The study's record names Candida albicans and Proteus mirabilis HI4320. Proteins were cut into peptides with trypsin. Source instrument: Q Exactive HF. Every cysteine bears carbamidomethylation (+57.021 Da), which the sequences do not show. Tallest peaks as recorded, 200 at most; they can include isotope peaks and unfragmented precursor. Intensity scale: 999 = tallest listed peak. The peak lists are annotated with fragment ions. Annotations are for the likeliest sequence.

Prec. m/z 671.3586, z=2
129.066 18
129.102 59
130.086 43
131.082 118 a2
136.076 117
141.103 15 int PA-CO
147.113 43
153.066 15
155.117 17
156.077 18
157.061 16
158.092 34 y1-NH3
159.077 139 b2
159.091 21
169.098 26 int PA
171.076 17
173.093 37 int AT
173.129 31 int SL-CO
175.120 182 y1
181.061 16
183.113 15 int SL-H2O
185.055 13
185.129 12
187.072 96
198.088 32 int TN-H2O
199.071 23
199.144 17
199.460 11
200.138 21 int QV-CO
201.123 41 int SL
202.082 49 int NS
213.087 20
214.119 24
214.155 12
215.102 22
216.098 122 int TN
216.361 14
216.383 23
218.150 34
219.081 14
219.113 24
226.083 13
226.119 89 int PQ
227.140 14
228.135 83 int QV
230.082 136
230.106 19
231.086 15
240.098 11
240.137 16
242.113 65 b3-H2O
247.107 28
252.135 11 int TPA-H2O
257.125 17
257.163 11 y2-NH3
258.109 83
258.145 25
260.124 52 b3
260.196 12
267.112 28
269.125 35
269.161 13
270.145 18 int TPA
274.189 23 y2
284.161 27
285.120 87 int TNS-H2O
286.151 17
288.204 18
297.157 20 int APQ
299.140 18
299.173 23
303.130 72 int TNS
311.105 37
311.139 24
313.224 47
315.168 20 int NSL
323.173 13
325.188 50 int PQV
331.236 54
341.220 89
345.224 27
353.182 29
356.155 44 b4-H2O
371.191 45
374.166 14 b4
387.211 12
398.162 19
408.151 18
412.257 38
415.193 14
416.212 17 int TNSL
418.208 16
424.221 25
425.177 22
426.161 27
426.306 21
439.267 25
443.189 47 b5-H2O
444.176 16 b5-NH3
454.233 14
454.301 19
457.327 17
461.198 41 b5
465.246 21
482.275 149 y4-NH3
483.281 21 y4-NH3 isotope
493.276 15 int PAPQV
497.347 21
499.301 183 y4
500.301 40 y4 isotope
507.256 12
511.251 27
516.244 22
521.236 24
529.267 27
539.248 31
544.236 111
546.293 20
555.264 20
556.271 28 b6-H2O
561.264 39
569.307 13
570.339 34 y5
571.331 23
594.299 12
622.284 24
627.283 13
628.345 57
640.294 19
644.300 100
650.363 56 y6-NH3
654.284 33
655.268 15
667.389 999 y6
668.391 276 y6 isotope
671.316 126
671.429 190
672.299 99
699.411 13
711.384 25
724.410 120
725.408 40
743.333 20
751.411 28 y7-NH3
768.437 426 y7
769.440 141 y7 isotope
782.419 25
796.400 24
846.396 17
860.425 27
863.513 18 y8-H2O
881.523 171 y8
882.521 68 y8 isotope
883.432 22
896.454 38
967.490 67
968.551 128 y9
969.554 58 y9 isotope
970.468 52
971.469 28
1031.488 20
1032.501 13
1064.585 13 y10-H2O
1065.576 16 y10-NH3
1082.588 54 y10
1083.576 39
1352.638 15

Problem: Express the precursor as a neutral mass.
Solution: Multiplying (m/z − 1.00728) by 2 gives a neutral mass of 1340.703 Da.

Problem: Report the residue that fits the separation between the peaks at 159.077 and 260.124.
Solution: Gap: 101.047 | Match: threonine (T) | Residue mass: 101.048

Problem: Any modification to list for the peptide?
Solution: None to report.

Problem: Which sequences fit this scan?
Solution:
#1 SATNSLTPAPQVR [99%]

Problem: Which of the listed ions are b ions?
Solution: b2, b3, b4 and b5.

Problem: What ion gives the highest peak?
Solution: The ion y6 accounts for m/z 667.389: the last 6 residues (PAPQVR), charge 1+.

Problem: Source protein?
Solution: Formate dehydrogenase iron-sulfur subunit (fdoH, B4F0S3, Proteus mirabilis), residues 12 to 24.